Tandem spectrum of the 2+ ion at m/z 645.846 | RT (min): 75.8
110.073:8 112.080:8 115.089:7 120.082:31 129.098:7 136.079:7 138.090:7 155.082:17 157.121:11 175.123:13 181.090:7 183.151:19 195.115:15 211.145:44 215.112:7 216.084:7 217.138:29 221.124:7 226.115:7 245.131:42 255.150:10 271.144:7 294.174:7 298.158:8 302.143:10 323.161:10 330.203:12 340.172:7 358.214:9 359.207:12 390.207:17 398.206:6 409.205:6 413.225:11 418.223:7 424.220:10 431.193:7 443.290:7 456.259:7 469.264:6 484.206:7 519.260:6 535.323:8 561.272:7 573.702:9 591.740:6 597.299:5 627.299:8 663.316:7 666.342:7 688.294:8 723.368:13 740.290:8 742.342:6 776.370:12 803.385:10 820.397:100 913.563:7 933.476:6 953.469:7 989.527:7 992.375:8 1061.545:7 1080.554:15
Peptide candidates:
1. LPFIPGFEGTGR [90%]
Modified residues: none | Formula: C61H91N15O16 | Calculated mass: 1289.6768 Da | Explained intensity: 34% | Bond coverage: 5 of 11 | Protein match: NADPH:quinone reductase and related Zn-dependent oxidoreductases (Cgl1572, Q8NQ67) | Organism: Corynebacterium glutamicum | Neutral mass: 1289.677 Da | Stretches of unproven order: L1-P2, P5-F7, G9-R12
Fragment assignments:
mz,ion
390.207,y4
519.260,y5
820.397,y8
933.476,y9
1080.554,y10
211.145,b2
358.214,b3
215.112,y2-NH3
183.151,a2
431.193,PGFE internal
120.082,immonium F

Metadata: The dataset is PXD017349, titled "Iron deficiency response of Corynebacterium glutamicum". The sample was obtained from Corynebacterium glutamicum ATCC 13032. Recorded for this sample: strain: ATCC 13032; genotype: wild type; material: cells; medium: glucose minimal medium; time: late exponential phase; treatment: regular iron; dose: 36 µM iron. Peptides were produced with trypsin as the protease. The peptides were measured on TripleTOF 6600.